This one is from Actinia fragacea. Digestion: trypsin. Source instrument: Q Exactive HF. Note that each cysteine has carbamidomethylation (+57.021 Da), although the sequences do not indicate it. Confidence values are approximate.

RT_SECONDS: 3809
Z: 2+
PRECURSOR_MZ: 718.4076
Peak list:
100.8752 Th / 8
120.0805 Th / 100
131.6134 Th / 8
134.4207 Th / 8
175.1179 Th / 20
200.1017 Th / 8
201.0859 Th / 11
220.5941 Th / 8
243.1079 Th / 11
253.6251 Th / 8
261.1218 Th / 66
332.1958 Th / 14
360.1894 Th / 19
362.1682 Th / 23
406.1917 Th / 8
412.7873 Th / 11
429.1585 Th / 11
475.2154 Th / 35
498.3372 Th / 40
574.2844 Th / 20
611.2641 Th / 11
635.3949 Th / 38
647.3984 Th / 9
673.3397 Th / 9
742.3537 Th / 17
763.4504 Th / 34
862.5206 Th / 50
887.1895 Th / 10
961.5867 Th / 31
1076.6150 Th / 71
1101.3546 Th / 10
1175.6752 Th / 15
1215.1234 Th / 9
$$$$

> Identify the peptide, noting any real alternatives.
1. [+42.0106]-AFVDVVQHPIIR | 0.99

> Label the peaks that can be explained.
120.0805 → imm F
175.1179 → y1+
243.1079 → b2-H2O+
261.1218 → b2+
332.1958 → a3+
360.1894 → b3+
362.1682 → int(FVD)
475.2154 → b4+
498.3372 → y4+
574.2844 → b5+
635.3949 → y5+
763.4504 → y6+
862.5206 → y7+
961.5867 → y8+
1076.6150 → y9+
1175.6752 → y10+

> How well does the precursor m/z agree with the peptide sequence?
Theoretical m/z = 718.4064, thus error = +1.6 ppm.

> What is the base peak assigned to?
m/z 120.0805 represents imm F, namely the immonium ion of phenylalanine.

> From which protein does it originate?
MOB-like protein phocein (LOC116298135, A0A6P8I4H8, Actinia tenebrosa), residues 2 to 13.

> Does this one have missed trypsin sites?
No missed sites.